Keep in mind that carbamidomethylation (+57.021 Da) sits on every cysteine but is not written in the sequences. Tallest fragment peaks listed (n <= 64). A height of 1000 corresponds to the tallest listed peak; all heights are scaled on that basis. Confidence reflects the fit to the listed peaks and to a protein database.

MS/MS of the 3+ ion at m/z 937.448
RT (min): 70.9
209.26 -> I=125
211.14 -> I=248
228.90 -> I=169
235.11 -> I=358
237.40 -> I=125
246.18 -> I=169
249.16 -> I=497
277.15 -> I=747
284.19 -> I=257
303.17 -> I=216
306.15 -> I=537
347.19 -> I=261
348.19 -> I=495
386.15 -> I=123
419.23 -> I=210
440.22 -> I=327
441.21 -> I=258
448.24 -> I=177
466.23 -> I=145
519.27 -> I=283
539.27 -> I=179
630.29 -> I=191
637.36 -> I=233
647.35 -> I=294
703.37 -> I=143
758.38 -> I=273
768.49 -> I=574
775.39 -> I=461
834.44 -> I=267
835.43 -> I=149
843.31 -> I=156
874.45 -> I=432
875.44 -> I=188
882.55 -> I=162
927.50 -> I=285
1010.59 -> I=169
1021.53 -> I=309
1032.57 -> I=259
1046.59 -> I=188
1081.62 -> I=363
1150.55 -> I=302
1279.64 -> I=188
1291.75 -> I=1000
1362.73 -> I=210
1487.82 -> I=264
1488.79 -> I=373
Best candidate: GM[+15.9949]GIDKPIVGGDGFNGEEFVQQATAEK [90%]
Elemental formula: C121H188N32O43S
Monoisotopic mass: 2809.3229 Da
Explained intensity: 20%
Neutral mass: 2809.322 Da
Residues whose order the peaks leave open: G1-V9, G10-G16, T24-K27
Fragment ions:
  448.24 y4
  519.27 y5
  775.39 y7
  874.45 y8
  1021.53 y9
  1150.55 y10
  1279.64 y11
  927.50 b9
  758.38 y7-17

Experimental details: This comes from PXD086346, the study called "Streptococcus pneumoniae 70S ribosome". The sample is from Streptococcus pneumoniae TIGR4. Conditions of this sample: strain: TIGR4; material: purified 70S ribosome; genotype: wild type; extract: in-gel trypsin digest, three gel slices. Proteins were subjected to digestion with trypsin. Measured on Q Exactive HF.